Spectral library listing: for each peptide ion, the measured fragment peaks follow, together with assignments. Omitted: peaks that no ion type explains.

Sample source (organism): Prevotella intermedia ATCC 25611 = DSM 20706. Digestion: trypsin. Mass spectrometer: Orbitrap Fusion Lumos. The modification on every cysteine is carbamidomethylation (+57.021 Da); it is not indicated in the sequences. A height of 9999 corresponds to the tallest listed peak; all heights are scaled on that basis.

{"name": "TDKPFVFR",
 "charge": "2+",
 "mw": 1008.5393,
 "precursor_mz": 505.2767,
 "ions": [[665.376, 9999, "y5"], [397.239, 1184, "y6++"], [568.323, 903, "y4"], [244.128, 760, "internal-DK"], [333.191, 727, "y5++"], [84.080, 688, "immonium K-NH3"], [175.118, 620, "y1"], [793.470, 543, "y6"], [421.255, 365, "y3"], [327.165, 352, "b3-H2O"], [648.350, 335, "y5-NH3"], [217.081, 332, "b2"], [189.086, 326, "a2"], [388.726, 301, "y6-NH3++"], [245.128, 288, "internal-PF"], [344.196, 287, "internal-PFV"], [322.186, 245, "y2"], [305.159, 180, "y2-NH3"], [496.272, 154, "p-H2O++"], [454.753, 140, "y7++"], [345.176, 128, "b3"], [908.496, 106, "y7"]]}
Match confidence: 99%

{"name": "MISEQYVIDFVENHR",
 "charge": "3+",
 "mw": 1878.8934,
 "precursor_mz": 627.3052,
 "ions": [[217.137, 9999, "a2"], [1029.509, 6635, "y8"], [916.425, 5073, "y7"], [1128.576, 3149, "y9"], [801.399, 2959, "y6"], [345.140, 2556, "internal-SEQ"], [555.263, 2108, "y4"], [508.203, 1770, "internal-SEQY"], [1291.638, 1676, "y10"], [654.331, 1495, "y5"], [245.132, 1338, "b2"], [818.390, 1211, "y13++"], [104.052, 1142, "immonium M"], [426.220, 1065, "y3"], [217.082, 916, "internal-SE"], [589.261, 746, "b5"], [701.844, 695, "y11-NH3++"], [136.075, 679, "immonium Y"], [175.119, 666, "y1"], [391.198, 535, "internal-QYV"], [189.087, 514, "internal-SE-CO"], [120.080, 481, "immonium F"], [701.348, 467, "y11-H2O++"], [292.129, 450, "internal-QY"], [515.259, 443, "y8++"], [312.177, 438, "y2"], [646.325, 417, "y10++"], [1012.485, 402, "y8-NH3"], [263.139, 397, "internal-YV"], [264.134, 361, "internal-QY-CO"], [710.353, 340, "y11++"], [752.328, 314, "b6"], [258.108, 296, "internal-EQ"], [235.144, 294, "internal-YV-CO"], [332.164, 267, "b3"], [564.791, 258, "y9++"], [401.203, 251, "y6++"], [201.123, 244, "internal-IS"], [240.098, 238, "internal-EQ-H2O"], [458.716, 231, "y7++"], [899.401, 228, "y7-NH3"], [1274.618, 226, "y10-NH3"], [327.129, 216, "internal-SEQ-H2O"], [1419.697, 216, "y11"], [874.937, 213, "y14++"], [833.380, 201, "b7-H2O"], [851.393, 200, "b7"], [1011.501, 182, "y8-H2O"], [784.371, 181, "y6-NH3"]]}
Match confidence: 99%

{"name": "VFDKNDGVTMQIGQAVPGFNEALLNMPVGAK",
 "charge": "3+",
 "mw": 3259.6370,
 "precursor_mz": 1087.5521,
 "ions": [[1557.808, 9999, "y15"], [471.292, 5576, "y5"], [829.458, 3571, "y8"], [716.376, 3159, "y7"], [875.425, 2995, "b8"], [942.544, 2347, "y9"], [1013.581, 2314, "y10"], [602.333, 2058, "y6"], [257.124, 1998, "internal-GQA"], [779.909, 1966, "y15++ iso1"], [545.236, 1887, "internal-PGFNE"], [976.473, 1847, "b9"], [1235.572, 1820, "b11"], [779.407, 1811, "y15++"], [186.087, 1712, "internal-GQ"], [275.171, 1578, "y3"], [299.171, 1510, "internal-QIG"], [616.272, 1500, "internal-PGFNEA"], [361.154, 1434, "internal-TMQ"], [416.193, 1363, "internal-PGFN"], [1256.664, 1362, "y12"], [1107.513, 1169, "b10"], [260.106, 1133, "internal-MQ"], [719.335, 1069, "b6"], [155.081, 1033, "internal-PG"], [618.289, 980, "b11++"], [1142.623, 964, "y11"], [1540.786, 942, "y15-NH3"], [802.891, 933, "b15++"], [219.149, 924, "a2"], [1460.758, 917, "y14"], [958.466, 903, "b9-H2O"], [129.102, 890, "y1-H2O"], [776.356, 874, "b7"], [302.150, 861, "internal-PGF"], [120.080, 837, "immonium F"], [1348.656, 807, "b12"], [1704.845, 790, "b16 iso1"], [325.186, 770, "internal-AVPG"], [858.406, 671, "b8-NH3"], [315.130, 634, "internal-NEA"], [370.208, 633, "internal-IGQA"], [604.308, 626, "b5"], [233.095, 618, "internal-TM"], [1604.772, 617, "b15"], [356.192, 615, "internal-GQAV"], [1703.842, 610, "b16"], [247.143, 565, "b2"]]}
Match confidence: 99%

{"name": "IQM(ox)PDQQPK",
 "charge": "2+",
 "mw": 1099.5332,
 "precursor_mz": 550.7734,
 "ions": [[712.369, 9999, "y6"], [129.103, 5102, "y1-H2O"], [86.097, 4689, "immonium L/I"], [242.151, 4333, "b2"], [859.403, 3479, "y7"], [244.167, 1764, "y2"], [500.285, 1723, "y4"], [485.225, 1709, "y8-H2O++"], [469.205, 1604, "internal-PDQQ"], [225.125, 1304, "b2-NH3"], [615.315, 1243, "y5"], [795.405, 1076, "y7-CH4SO"], [389.187, 1027, "b3"], [147.113, 1011, "y1"], [101.071, 917, "immonium Q"], [356.688, 856, "y6++"]]}
Match confidence: 99%

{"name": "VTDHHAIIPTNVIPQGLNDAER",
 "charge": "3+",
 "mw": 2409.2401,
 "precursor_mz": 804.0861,
 "ions": [[999.484, 9999, "y9"], [887.472, 4414, "b8"], [774.383, 2502, "b7"], [500.246, 1756, "y9++"], [649.846, 1338, "b12++"], [600.312, 1238, "b11++"], [313.151, 1076, "internal-PTN"], [591.306, 901, "b11-H2O++"], [661.305, 796, "b6"], [412.219, 795, "internal-PTNV"], [1199.614, 753, "b11"], [1112.567, 640, "y10"], [295.139, 613, "internal-PTN-H2O"], [375.198, 512, "y3"], [444.240, 435, "b8++"], [1298.682, 421, "b12"], [902.432, 419, "y8"], [491.733, 364, "y9-NH3++"], [590.266, 363, "b5"], [1411.776, 343, "b13"], [885.408, 320, "y8-NH3"], [226.118, 312, "internal-PQ"], [982.458, 283, "y9-NH3"], [175.119, 274, "y1"], [869.460, 273, "b8-H2O"], [556.788, 265, "y10++"], [534.285, 261, "b10-H2O++"], [981.469, 256, "y9-H2O"], [604.271, 242, "y5"], [543.288, 229, "b10++"], [387.698, 225, "b7++"], [746.393, 211, "b14-NH3++"], [859.475, 203, "a8"], [1085.572, 191, "b10"], [490.225, 175, "y4"], [525.302, 175, "internal-PTNVI"]]}
Match confidence: 98%